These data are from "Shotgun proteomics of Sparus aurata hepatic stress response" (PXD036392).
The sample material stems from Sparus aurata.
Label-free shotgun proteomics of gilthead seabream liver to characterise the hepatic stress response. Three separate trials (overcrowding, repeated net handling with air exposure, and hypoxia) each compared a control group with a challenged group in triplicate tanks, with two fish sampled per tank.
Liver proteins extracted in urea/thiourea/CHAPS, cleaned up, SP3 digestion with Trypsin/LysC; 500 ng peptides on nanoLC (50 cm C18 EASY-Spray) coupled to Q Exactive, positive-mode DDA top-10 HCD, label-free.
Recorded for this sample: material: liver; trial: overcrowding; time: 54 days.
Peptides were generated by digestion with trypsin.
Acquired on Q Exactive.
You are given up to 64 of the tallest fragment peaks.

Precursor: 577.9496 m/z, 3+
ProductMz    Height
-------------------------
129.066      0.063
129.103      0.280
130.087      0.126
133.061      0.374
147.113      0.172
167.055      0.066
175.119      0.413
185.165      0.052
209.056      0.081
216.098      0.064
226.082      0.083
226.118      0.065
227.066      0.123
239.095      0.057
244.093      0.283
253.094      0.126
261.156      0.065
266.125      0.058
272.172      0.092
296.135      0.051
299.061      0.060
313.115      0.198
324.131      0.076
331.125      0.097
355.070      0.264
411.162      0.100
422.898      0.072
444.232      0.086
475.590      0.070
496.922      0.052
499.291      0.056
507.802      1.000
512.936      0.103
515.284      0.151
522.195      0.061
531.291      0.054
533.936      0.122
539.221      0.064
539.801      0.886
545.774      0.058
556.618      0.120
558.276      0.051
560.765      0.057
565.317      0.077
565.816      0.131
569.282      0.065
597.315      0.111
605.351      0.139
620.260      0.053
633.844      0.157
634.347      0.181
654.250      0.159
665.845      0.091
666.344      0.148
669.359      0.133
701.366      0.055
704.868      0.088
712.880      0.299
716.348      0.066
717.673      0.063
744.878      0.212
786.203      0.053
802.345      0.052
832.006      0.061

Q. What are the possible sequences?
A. DQSAHDPVGRPIM(ox)HR, 99%

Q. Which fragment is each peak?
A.
ion	m/z
y1	175.119
a2	216.098
b2-H2O	226.082
b2-NH3	227.066
b2	244.093
int. SAH	296.135
b3-H2O	313.115
int. AHD	324.131
b3	331.125
int. SAHD	411.162
y13^3	496.922
y9-CH4SO^2	507.802
b5-NH3	522.195
y9-NH3^2	531.291
b5	539.221
y9^2	539.801
prec-CH4SO^3	556.618
y10-CH4SO^2	565.317
y10^2	597.315
y5-CH4SO	605.351
y11-CH4SO^2	633.844
y11-CH4SO^2 13C	634.347
b6	654.250
y11^2	665.845
y11^2 13C	666.344
y12-CH4SO^2	669.359
y12^2	701.366
y13-CH4SO^2	712.880
y13^2	744.878